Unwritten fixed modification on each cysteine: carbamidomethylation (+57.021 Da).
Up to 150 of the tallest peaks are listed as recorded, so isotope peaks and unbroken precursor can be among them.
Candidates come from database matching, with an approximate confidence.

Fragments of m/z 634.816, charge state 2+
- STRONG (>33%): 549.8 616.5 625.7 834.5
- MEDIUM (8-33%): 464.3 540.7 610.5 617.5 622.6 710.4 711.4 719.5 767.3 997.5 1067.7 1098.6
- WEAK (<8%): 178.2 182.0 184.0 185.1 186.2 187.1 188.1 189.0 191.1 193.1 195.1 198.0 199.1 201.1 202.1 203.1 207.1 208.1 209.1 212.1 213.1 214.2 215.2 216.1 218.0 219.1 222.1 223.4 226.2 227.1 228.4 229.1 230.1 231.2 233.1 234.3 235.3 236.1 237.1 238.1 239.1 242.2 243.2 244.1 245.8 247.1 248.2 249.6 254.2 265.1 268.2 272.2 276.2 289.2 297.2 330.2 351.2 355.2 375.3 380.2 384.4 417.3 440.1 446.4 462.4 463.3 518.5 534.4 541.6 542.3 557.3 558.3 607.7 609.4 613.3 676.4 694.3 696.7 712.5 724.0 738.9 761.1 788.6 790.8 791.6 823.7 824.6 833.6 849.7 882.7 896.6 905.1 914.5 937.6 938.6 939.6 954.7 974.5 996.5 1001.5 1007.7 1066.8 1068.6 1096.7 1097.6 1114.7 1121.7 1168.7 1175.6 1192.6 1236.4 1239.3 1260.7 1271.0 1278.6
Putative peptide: GITYDSGGYSIK(+8.01) (high, 99%)
Mods: a heavy SILAC label on K12
Matched intensity: 47%
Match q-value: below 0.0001
Protein match: Probable cytosol aminopeptidase (ampA, A0A0H3K700)
Protein positions: 260-271
Order not fixed by the main ion series: G1-I2, S6-G7
Annotation:
b3-H2O 254.2
b3 272.2
y3 355.2
b4-H2O 417.3
y4 518.5
y10-H2O++ 540.7
y10++ 549.8
y5-H2O 557.3
parent-H2O++ 625.7
b7-H2O 676.4
b7 694.3
y7 719.5
y8 834.5
b9 914.5
y9 997.5
b10 1001.5
y10 1098.6
b11 1114.7

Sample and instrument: The sample derives from Staphylococcus aureus subsp. aureus str. Newman. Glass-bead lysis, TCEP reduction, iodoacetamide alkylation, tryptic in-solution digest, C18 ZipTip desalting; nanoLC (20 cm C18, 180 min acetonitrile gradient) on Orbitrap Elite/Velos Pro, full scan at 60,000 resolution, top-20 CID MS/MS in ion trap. Sample conditions: strain: Newman; material: cells; medium: chemically defined medium without methionine; treatment: methionine addition after methionine deprivation; dose: 10 mM methionine. The protease here was trypsin. Expect fragment mass errors of up to 0.5 m/z.